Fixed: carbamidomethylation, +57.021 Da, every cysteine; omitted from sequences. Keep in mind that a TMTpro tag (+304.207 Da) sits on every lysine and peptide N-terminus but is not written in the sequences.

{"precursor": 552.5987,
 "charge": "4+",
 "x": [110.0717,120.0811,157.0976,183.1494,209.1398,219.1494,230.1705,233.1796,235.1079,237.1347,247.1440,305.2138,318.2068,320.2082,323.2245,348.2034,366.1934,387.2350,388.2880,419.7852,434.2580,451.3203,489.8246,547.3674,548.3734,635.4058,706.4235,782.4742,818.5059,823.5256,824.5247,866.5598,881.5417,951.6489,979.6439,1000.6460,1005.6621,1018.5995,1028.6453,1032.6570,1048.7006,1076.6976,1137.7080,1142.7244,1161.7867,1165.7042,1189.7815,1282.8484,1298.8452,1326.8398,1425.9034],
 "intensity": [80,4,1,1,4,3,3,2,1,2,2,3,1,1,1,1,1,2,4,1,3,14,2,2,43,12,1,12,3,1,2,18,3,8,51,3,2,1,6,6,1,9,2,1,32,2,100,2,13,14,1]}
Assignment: EKIPLHVFSPK, probability 99%
Formula: C86[13C]21H174N18[15N]6O24 | Calculated mass: 2206.3659 Da | Mass error: -0.1 ppm | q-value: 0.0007 | Neutral mass: 2206.366 Da
Annotated peaks: 451.3203 = y1, 548.3734 = y2, 635.4058 = y3, 318.2068 = y3++, 782.4742 = y4, 881.5417 = y5, 1018.5995 = y6, 434.2580 = b1, 866.5598 = b2, 979.6439 = b3, 1076.6976 = b4, 1189.7815 = b5, 1326.8398 = b6, 1425.9034 = b7, 951.6489 = a3, 1048.7006 = a4, 1161.7867 = a5, 1298.8452 = a6, 209.1398 = int. HV-CO, 219.1494 = int. VF-CO, 235.1079 = int. FS, 237.1347 = int. HV, 247.1440 = int. VF, 348.2034 = int. PLH, 110.0717 = imm H, 120.0811 = imm F, 305.2138 = tag ion

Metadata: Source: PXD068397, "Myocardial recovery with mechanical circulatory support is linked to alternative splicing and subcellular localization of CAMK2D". The sample material stems from Homo sapiens. The enzyme used for digestion was trypsin. Measured on Q Exactive HF-X. Peaks come from MaxQuant's processed lists, in which most multiply charged fragments are given as 1+.